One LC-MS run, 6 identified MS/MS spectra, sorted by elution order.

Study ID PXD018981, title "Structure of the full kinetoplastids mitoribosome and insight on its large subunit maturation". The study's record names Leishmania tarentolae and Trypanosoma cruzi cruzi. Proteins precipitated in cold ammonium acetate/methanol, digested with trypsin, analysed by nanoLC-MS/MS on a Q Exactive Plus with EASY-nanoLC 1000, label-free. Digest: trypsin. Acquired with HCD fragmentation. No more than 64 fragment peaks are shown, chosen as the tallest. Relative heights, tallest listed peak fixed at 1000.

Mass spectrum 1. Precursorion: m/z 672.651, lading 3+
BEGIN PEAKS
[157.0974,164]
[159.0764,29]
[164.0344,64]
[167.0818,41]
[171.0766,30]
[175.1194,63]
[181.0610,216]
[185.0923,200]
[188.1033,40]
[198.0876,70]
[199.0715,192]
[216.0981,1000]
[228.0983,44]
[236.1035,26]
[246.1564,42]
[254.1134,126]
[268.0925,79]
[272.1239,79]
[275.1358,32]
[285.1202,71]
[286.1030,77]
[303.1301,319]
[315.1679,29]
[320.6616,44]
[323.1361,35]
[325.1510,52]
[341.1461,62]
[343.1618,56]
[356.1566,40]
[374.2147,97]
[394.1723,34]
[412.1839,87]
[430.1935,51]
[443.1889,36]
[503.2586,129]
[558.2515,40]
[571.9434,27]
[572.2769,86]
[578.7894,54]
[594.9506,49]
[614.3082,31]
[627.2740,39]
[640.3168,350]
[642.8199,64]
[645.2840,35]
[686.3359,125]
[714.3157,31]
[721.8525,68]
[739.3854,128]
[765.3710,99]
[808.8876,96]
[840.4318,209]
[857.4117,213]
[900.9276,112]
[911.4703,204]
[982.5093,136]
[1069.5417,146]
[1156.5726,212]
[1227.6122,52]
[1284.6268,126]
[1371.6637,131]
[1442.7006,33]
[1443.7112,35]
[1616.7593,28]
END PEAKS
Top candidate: SQSPSSASGASSAATVHEQAR
Conf.: high
Taxon: Leishmania tarentolae
Labelled peaks:
BEGIN PEAKS
[157.0974,164] internal SP-CO
[159.0764,29] internal SA
[164.0344,64] ?
[167.0818,41] internal SP-H2O
[171.0766,30] ?
[175.1194,63] y1
[181.0610,216] ?
[185.0923,200] internal SP
[188.1033,40] a2
[198.0876,70] b2-H2O
[199.0715,192] b2-NH3
[216.0981,1000] b2
[228.0983,44] ?
[236.1035,26] ?
[246.1564,42] y2
[254.1134,126] internal SPS-H2O
[268.0925,79] ?
[272.1239,79] internal SPS
[275.1358,32] a3
[285.1202,71] b3-H2O
[286.1030,77] b3-NH3
[303.1301,319] b3
[315.1679,29] ?
[320.6616,44] y5^2+
[323.1361,35] ?
[325.1510,52] ?
[341.1461,62] ?
[343.1618,56] internal PSSA
[356.1566,40] ?
[374.2147,97] y3
[394.1723,34] ?
[412.1839,87] ?
[430.1935,51] internal PSSAS
[443.1889,36] ?
[503.2586,129] y4
[558.2515,40] ?
[571.9434,27] y18^3+
[572.2769,86] ?
[578.7894,54] y11^2+
[594.9506,49] ?
[614.3082,31] y12^2+
[627.2740,39] b7-H2O
[640.3168,350] y5
[642.8199,64] y13^2+
[645.2840,35] b7
[686.3359,125] y14^2+
[714.3157,31] ?
[721.8525,68] y15^2+
[739.3854,128] y6
[765.3710,99] y16^2+
[808.8876,96] y17^2+
[840.4318,209] y7
[857.4117,213] y18^2+
[900.9276,112] y19^2+
[911.4703,204] y8
[982.5093,136] y9
[1069.5417,146] y10
[1156.5726,212] y11
[1227.6122,52] y12
[1284.6268,126] y13
[1371.6637,131] y14
[1442.7006,33] y15
[1443.7112,35] y15 isotope
[1616.7593,28] y17
END PEAKS

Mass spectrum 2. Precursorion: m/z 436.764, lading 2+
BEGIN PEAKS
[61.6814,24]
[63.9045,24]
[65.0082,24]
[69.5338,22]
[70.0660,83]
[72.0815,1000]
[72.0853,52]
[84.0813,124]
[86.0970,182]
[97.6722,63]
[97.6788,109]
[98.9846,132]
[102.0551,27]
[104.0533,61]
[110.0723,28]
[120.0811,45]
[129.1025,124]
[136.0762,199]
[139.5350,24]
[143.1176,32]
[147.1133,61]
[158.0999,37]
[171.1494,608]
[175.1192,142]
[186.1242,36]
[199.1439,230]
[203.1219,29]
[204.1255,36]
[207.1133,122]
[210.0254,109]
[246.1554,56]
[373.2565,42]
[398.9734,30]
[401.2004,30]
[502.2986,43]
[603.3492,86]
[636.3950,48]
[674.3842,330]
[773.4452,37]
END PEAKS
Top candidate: VVATEVVR
Conf.: high
Taxon: Leishmania tarentolae
Labelled peaks:
BEGIN PEAKS
[61.6814,24] ?
[63.9045,24] ?
[65.0082,24] ?
[69.5338,22] ?
[70.0660,83] ?
[72.0815,1000] imm. V
[72.0853,52] ?
[84.0813,124] ?
[86.0970,182] ?
[97.6722,63] ?
[97.6788,109] ?
[98.9846,132] ?
[102.0551,27] imm. E
[104.0533,61] ?
[110.0723,28] ?
[120.0811,45] ?
[129.1025,124] ?
[136.0762,199] ?
[139.5350,24] ?
[143.1176,32] ?
[147.1133,61] ?
[158.0999,37] ?
[171.1494,608] a2
[175.1192,142] y1
[186.1242,36] ?
[199.1439,230] b2
[203.1219,29] ?
[204.1255,36] ?
[207.1133,122] ?
[210.0254,109] ?
[246.1554,56] ?
[373.2565,42] y3
[398.9734,30] ?
[401.2004,30] internal VATE
[502.2986,43] y4
[603.3492,86] y5
[636.3950,48] ?
[674.3842,330] y6
[773.4452,37] y7
END PEAKS

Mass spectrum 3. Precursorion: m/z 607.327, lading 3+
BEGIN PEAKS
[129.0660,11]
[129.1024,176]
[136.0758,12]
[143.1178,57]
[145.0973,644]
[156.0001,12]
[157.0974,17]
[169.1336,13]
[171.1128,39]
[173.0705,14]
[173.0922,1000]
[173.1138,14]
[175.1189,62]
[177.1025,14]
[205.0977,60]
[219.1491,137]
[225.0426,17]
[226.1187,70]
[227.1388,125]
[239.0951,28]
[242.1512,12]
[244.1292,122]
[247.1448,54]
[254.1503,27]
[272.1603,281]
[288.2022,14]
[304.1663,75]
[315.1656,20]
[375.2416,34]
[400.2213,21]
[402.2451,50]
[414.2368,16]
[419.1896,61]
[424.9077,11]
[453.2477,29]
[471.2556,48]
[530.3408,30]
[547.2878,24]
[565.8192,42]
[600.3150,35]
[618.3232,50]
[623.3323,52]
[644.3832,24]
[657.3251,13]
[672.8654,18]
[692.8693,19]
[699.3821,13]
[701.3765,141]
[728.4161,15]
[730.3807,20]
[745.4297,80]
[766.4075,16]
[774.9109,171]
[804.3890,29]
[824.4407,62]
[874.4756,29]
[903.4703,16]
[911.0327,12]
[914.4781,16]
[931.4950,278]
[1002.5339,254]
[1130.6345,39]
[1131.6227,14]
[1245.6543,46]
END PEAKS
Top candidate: TAVFGVDKAGETNKNLR
Conf.: high
Taxon: Leishmania tarentolae
Labelled peaks:
BEGIN PEAKS
[129.0660,11] internal AG
[129.1024,176] internal GV-CO
[136.0758,12] ?
[143.1178,57] internal AV-CO
[145.0973,644] a2
[156.0001,12] ?
[157.0974,17] internal GV
[169.1336,13] ?
[171.1128,39] internal AV
[173.0705,14] ?
[173.0922,1000] b2
[173.1138,14] ?
[175.1189,62] y1
[177.1025,14] internal FG-CO
[205.0977,60] internal FG
[219.1491,137] internal VF-CO
[225.0426,17] ?
[226.1187,70] ?
[227.1388,125] ?
[239.0951,28] ?
[242.1512,12] ?
[244.1292,122] internal DK
[247.1448,54] internal VF
[254.1503,27] b3-H2O
[272.1603,281] b3
[288.2022,14] y2
[304.1663,75] internal VFG
[315.1656,20] internal DKA
[375.2416,34] ?
[400.2213,21] internal GVDK
[402.2451,50] y3
[414.2368,16] internal VDKA
[419.1896,61] internal FGVD
[424.9077,11] ?
[453.2477,29] ?
[471.2556,48] ?
[530.3408,30] y4
[547.2878,24] ?
[565.8192,42] y10^2+
[600.3150,35] ?
[618.3232,50] ?
[623.3323,52] y11^2+
[644.3832,24] y5
[657.3251,13] ?
[672.8654,18] y12^2+
[692.8693,19] y13-NH3^2+
[699.3821,13] ?
[701.3765,141] y13^2+
[728.4161,15] ?
[730.3807,20] ?
[745.4297,80] y6
[766.4075,16] ?
[774.9109,171] y14^2+
[804.3890,29] ?
[824.4407,62] y15^2+
[874.4756,29] y7
[903.4703,16] ?
[911.0327,12] ?
[914.4781,16] ?
[931.4950,278] y8
[1002.5339,254] y9
[1130.6345,39] y10
[1131.6227,14] ?
[1245.6543,46] y11
END PEAKS

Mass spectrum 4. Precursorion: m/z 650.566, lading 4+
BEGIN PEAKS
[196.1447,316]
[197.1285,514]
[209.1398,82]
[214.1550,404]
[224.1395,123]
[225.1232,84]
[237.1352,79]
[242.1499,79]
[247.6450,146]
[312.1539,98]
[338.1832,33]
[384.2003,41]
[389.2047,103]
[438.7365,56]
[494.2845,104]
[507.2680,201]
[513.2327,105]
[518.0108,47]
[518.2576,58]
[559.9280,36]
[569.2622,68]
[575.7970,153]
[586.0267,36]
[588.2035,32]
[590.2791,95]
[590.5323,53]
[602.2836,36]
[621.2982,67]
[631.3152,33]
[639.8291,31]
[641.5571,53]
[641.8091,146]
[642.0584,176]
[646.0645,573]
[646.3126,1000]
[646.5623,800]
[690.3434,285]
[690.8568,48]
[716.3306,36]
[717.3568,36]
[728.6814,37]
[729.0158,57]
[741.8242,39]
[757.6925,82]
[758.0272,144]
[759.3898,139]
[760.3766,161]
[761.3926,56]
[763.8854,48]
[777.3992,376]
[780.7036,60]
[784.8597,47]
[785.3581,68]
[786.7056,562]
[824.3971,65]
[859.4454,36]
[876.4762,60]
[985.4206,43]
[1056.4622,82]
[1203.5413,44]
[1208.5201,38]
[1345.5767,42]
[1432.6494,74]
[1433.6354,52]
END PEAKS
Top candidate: QLSSDGEREAFTQHHVPADRYR
Conf.: high
Taxon: Leishmania tarentolae
Labelled peaks:
BEGIN PEAKS
[196.1447,316] ?
[197.1285,514] internal VP
[209.1398,82] internal HV-CO
[214.1550,404] a2
[224.1395,123] b2-H2O
[225.1232,84] b2-NH3
[237.1352,79] internal HV
[242.1499,79] b2
[247.6450,146] y3^2+
[312.1539,98] b3-NH3
[338.1832,33] y2
[384.2003,41] y9^3+
[389.2047,103] y6^2+
[438.7365,56] y7^2+
[494.2845,104] y3
[507.2680,201] y8^2+
[513.2327,105] b5-H2O
[518.0108,47] ?
[518.2576,58] ?
[559.9280,36] ?
[569.2622,68] ?
[575.7970,153] y9^2+
[586.0267,36] ?
[588.2035,32] ?
[590.2791,95] y20^4+
[590.5323,53] y20^4+ isotope
[602.2836,36] ?
[621.2982,67] ?
[631.3152,33] y10-NH3^2+
[639.8291,31] y10^2+
[641.5571,53] ?
[641.8091,146] ?
[642.0584,176] ?
[646.0645,573] prec-H2O^4+
[646.3126,1000] prec-NH3^4+
[646.5623,800] prec-NH3^4+ isotope
[690.3434,285] y11^2+
[690.8568,48] ?
[716.3306,36] b13-H2O^2+
[717.3568,36] ?
[728.6814,37] y18^3+
[729.0158,57] y18^3+ isotope
[741.8242,39] ?
[757.6925,82] y19^3+
[758.0272,144] y19^3+ isotope
[759.3898,139] y6-H2O
[760.3766,161] y6-NH3
[761.3926,56] ?
[763.8854,48] y12^2+
[777.3992,376] y6
[780.7036,60] ?
[784.8597,47] b14-H2O^2+
[785.3581,68] b14-NH3^2+
[786.7056,562] y20^3+
[824.3971,65] y21^3+
[859.4454,36] y7-NH3
[876.4762,60] y7
[985.4206,43] b9-NH3
[1056.4622,82] b10-NH3
[1203.5413,44] b11-NH3
[1208.5201,38] ?
[1345.5767,42] ?
[1432.6494,74] b13-NH3
[1433.6354,52] ?
END PEAKS

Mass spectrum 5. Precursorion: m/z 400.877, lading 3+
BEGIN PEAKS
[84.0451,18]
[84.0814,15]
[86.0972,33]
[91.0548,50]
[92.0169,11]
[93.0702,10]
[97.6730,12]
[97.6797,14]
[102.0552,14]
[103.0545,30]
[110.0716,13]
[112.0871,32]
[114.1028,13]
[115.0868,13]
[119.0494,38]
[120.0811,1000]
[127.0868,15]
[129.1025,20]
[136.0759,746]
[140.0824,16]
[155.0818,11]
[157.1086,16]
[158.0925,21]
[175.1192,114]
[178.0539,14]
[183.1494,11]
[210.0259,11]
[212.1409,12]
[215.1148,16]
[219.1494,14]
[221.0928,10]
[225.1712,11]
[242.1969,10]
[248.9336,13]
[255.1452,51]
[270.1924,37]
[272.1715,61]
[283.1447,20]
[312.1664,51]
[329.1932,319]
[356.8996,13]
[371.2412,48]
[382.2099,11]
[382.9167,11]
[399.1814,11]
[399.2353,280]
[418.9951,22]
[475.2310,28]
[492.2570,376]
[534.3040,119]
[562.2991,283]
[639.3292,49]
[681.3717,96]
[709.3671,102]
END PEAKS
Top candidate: RLEYFYGPR
Conf.: high
Taxon: Leishmania tarentolae
Labelled peaks:
BEGIN PEAKS
[84.0451,18] imm. E-H2O
[84.0814,15] ?
[86.0972,33] imm. L/I
[91.0548,50] ?
[92.0169,11] ?
[93.0702,10] ?
[97.6730,12] ?
[97.6797,14] ?
[102.0552,14] imm. E
[103.0545,30] ?
[110.0716,13] ?
[112.0871,32] imm. R-NH3
[114.1028,13] ?
[115.0868,13] ?
[119.0494,38] ?
[120.0811,1000] imm. F
[127.0868,15] b2-NH3^2+
[129.1025,20] ?
[136.0759,746] imm. Y
[140.0824,16] ?
[155.0818,11] internal GP
[157.1086,16] y1-H2O
[158.0925,21] y1-NH3
[175.1192,114] y1
[178.0539,14] ?
[183.1494,11] ?
[210.0259,11] ?
[212.1409,12] ?
[215.1148,16] ?
[219.1494,14] ?
[221.0928,10] internal YG
[225.1712,11] ?
[242.1969,10] a2
[248.9336,13] ?
[255.1452,51] y2-NH3
[270.1924,37] b2
[272.1715,61] y2
[283.1447,20] ?
[312.1664,51] y3-NH3
[329.1932,319] y3
[356.8996,13] ?
[371.2412,48] a3
[382.2099,11] b3-NH3
[382.9167,11] ?
[399.1814,11] ?
[399.2353,280] b3
[418.9951,22] ?
[475.2310,28] y4-NH3
[492.2570,376] y4
[534.3040,119] a4
[562.2991,283] b4
[639.3292,49] y5
[681.3717,96] a5
[709.3671,102] b5
END PEAKS

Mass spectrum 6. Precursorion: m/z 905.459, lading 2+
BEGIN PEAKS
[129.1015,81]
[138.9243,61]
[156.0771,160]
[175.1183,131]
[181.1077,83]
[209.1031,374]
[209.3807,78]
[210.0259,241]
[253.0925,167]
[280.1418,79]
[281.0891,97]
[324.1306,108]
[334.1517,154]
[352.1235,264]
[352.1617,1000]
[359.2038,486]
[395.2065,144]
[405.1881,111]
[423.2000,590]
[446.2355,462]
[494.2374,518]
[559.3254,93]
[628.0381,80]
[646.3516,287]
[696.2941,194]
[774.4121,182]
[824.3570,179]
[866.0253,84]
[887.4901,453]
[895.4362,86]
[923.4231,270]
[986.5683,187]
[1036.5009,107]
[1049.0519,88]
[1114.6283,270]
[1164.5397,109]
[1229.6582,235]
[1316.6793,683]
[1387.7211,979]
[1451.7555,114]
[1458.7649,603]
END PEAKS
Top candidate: VDHAASDQVLQSLSPSR
Conf.: high
Taxon: Leishmania tarentolae
Labelled peaks:
BEGIN PEAKS
[129.1015,81] ?
[138.9243,61] ?
[156.0771,160] ?
[175.1183,131] y1
[181.1077,83] internal HA-CO
[209.1031,374] internal HA
[209.3807,78] ?
[210.0259,241] ?
[253.0925,167] internal DH
[280.1418,79] internal HAA
[281.0891,97] ?
[324.1306,108] internal DHA
[334.1517,154] b3-H2O
[352.1235,264] ?
[352.1617,1000] b3
[359.2038,486] y3
[395.2065,144] a4
[405.1881,111] b4-H2O
[423.2000,590] b4
[446.2355,462] y4
[494.2374,518] b5
[559.3254,93] y5
[628.0381,80] ?
[646.3516,287] y6
[696.2941,194] b7
[774.4121,182] y7
[824.3570,179] b8
[866.0253,84] ?
[887.4901,453] y8
[895.4362,86] ?
[923.4231,270] b9
[986.5683,187] y9
[1036.5009,107] b10
[1049.0519,88] ?
[1114.6283,270] y10
[1164.5397,109] ?
[1229.6582,235] y11
[1316.6793,683] y12
[1387.7211,979] y13
[1451.7555,114] ?
[1458.7649,603] y14
END PEAKS